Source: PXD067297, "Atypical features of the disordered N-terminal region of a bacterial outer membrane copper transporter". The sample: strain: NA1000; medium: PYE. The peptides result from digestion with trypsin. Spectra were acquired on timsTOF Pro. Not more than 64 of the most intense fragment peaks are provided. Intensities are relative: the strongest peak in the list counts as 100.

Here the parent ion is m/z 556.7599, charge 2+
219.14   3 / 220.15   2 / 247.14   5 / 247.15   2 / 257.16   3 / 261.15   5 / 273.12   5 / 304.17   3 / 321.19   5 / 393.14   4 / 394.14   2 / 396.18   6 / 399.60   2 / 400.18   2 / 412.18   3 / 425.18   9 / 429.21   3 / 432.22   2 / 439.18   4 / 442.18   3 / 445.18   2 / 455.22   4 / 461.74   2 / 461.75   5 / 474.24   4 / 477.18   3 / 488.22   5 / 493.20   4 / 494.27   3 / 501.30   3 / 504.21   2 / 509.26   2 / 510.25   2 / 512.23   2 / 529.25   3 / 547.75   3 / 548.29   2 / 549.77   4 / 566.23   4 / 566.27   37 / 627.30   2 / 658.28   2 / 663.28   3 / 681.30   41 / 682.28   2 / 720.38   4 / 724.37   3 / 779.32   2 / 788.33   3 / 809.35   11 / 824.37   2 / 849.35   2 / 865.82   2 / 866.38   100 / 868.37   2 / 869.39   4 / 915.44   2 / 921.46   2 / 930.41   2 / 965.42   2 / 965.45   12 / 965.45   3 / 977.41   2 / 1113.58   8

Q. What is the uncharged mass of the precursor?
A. 1111.505 Da, where the mass equals 2 times (m/z − 1.00728).

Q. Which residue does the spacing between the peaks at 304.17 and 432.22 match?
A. A residue mass of 128.06, that of glutamine (Q), matches the observed gap of 128.05.

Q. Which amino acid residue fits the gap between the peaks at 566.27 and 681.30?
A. The separation is 115.03, consistent with aspartate (D) at residue mass 115.03.

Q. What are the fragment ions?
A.
566.27  y5+
681.30  y6+ +D
809.35  y7+ +Q
866.38  y8+ +G
965.45  y9+ +V
247.15  b2+ +FV
304.17  b3+ +G
432.22  b4+ +Q
824.37  b8+
663.28  y6-H2O+
396.18  y7-H2O++
849.35  y8-NH3+
425.18  y8-NH3++
529.25  b5-H2O+
547.75  precursor-H2O++
393.14  int. DGYG

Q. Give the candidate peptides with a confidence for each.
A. FVGQDGYGNR
Posterior probability: 99%
Also possible: -

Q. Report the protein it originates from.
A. NADH dehydrogenase (CCNA_01964, A0A0H3C8M7), residues 26 to 35.

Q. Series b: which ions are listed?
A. b2, b3, b4 and b8.

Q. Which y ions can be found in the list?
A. y5, y6, y7, y8 and y9.

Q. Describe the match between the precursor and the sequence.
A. The error is +0.5 ppm, given a calculated m/z of 556.7596.